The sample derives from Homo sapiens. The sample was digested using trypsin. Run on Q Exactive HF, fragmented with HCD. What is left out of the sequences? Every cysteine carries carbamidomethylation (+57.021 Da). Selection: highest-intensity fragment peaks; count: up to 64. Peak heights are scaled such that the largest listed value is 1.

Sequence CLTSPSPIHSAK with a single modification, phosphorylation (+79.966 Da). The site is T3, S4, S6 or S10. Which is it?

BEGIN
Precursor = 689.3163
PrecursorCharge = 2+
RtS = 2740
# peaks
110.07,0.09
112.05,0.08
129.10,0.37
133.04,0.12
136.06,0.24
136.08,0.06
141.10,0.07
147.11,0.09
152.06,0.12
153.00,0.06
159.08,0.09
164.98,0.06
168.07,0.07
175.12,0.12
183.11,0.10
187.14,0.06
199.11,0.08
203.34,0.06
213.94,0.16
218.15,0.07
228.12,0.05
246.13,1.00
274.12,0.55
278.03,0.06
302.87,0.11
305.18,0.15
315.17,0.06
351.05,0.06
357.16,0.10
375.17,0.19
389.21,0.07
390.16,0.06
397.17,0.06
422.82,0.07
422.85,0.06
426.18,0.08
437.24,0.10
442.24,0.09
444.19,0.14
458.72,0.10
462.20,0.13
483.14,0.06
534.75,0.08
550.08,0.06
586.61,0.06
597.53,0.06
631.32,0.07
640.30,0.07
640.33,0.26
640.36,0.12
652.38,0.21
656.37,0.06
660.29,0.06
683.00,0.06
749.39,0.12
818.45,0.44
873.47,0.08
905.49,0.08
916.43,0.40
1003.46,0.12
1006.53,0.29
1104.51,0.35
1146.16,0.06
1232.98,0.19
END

The observation of y_8++ at 458.72, b_4 at 462.20 and y_8 at 916.43 is consistent with S6 and inconsistent with S4. The signal assigned to b_3 at 375.17, b_4 at 462.20 and y_8 at 916.43 is compatible with S6 and not with T3. The evidence from y_3 at 305.18, y_4 at 442.24 and y_6 at 652.38 fits S6 and not S10. Result: site S6, CLTSPS[Phospho]PIHSAK.

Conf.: 99%
Peak annotations: 110.07: immonium H, 129.10: y_1-H2O, 133.04: a_1, 147.11: y_1, 159.08: int SA, 218.15: y_2, 246.13: a_2, 274.12: b_2, 305.18: y_3, 357.16: b_3-H2O, 375.17: b_3, 442.24: y_4, 444.19: b_4-H2O, 458.72: y_8++, 462.20: b_4, 640.33: precursor-H3PO4++, 652.38: y_6, 818.45: y_8-H3PO4, 905.49: y_9-H3PO4, 916.43: y_8, 1003.46: y_9, 1006.53: y_10-H3PO4, 1104.51: y_10